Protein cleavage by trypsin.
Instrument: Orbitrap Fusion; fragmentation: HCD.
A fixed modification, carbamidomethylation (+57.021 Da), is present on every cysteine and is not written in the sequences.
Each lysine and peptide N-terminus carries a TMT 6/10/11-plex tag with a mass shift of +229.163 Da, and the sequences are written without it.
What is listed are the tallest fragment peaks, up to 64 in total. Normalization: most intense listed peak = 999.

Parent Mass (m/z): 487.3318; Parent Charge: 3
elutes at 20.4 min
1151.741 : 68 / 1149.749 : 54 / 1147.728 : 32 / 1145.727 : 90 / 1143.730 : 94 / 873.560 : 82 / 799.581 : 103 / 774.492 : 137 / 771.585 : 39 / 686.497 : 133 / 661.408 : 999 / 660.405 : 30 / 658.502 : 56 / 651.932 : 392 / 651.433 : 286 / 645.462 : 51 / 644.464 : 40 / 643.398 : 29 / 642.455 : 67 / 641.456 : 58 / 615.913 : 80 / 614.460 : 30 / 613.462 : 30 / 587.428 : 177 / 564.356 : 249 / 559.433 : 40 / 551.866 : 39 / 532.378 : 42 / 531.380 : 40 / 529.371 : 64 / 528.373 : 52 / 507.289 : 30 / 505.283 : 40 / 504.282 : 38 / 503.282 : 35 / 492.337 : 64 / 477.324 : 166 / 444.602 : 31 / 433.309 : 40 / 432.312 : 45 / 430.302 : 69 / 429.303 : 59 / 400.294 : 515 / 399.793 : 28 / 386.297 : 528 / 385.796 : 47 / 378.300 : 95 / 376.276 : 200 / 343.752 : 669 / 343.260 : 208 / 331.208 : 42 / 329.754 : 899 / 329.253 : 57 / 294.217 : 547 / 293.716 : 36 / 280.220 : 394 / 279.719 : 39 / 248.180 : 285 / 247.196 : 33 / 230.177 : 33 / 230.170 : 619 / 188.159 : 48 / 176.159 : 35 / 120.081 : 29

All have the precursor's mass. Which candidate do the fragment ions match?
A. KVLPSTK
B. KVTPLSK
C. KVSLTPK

Answer A: KVLPSTK. Ion types: b and y; matched: 14 for A, 7 for B and 7 for C.

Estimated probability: 0.99
Labelled peaks: y1 376.276 | y2 477.324 | y3 564.356 | y4 661.408 | y4^2 331.208 | y5 774.492 | y6 873.560 | b1 587.428 | b1^2 294.217 | b2 686.497 | b2^2 343.752 | b3 799.581 | b3^2 400.294 | b5^2 492.337 | y4-18 643.398 | a1 559.433 | a2 658.502 | a3 771.585 | intact tag 230.170